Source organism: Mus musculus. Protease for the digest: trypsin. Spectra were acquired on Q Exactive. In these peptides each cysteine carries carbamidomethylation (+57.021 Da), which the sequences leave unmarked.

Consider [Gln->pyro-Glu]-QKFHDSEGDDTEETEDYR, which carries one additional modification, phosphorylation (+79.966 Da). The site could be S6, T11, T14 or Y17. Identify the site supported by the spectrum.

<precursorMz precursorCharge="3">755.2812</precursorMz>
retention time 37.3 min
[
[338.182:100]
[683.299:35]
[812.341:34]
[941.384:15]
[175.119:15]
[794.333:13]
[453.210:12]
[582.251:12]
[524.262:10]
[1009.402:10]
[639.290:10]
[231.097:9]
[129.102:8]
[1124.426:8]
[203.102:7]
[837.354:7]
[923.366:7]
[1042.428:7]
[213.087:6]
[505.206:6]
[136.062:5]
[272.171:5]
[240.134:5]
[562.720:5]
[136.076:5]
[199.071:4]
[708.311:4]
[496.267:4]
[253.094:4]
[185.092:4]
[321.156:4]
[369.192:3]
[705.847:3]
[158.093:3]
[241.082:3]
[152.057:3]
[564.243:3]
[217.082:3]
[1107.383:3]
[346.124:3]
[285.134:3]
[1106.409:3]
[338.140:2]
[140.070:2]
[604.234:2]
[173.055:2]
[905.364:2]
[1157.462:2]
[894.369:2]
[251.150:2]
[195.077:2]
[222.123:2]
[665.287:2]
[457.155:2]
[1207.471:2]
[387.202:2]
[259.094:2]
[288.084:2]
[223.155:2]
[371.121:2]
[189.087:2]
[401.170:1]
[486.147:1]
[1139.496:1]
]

A modification at S6 accounts for y8 at 1042.428, b9 at 1107.383 and y9 at 1157.462, whereas one at T11 does not. Placement on S6 fits y5 at 683.299, y6 at 812.341 and y7 at 941.384; placement on T14 does not. Putting the modification on S6 matches y2 at 338.182, y5 at 683.299 and y6 at 812.341; putting it on Y17 does not. The residue carrying it is S6: [Gln->pyro-Glu]-QKFHDS[Phospho]EGDDTEETEDYR.

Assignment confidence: 0.99
Explained peaks: immonium Y = 136.076, y1-NH3 = 158.093, internal GD = 173.055, y1 = 175.119, internal DT-CO = 189.087, internal DT-H2O = 199.071, internal TE-CO = 203.102, internal TE-H2O = 213.087, internal DT = 217.082, b2-H2O = 222.123, internal TE = 231.097, b2 = 240.134, internal EE-H2O = 241.082, internal HD = 253.094, internal EE = 259.094, internal FH = 285.134, internal GDD = 288.084, y2-NH3 = 321.156, y2 = 338.182, internal DTE = 346.124, b3-H2O = 369.192, b3 = 387.202, y3 = 453.210, a4 = 496.267, b9-H3PO4²⁺ = 505.206, b4 = 524.262, b10-H3PO4²⁺ = 562.720, y4-H2O = 564.243, y4 = 582.251, b5 = 639.290, y5-H2O = 665.287, y5 = 683.299, b6-H3PO4 = 708.311, y6-H2O = 794.333, y6 = 812.341, b7-H3PO4 = 837.354, b8-H3PO4 = 894.369, y7-H2O = 923.366, y7 = 941.384, b9-H3PO4 = 1009.402, y8 = 1042.428, b9 = 1107.383, b10-H3PO4 = 1124.426, y9 = 1157.462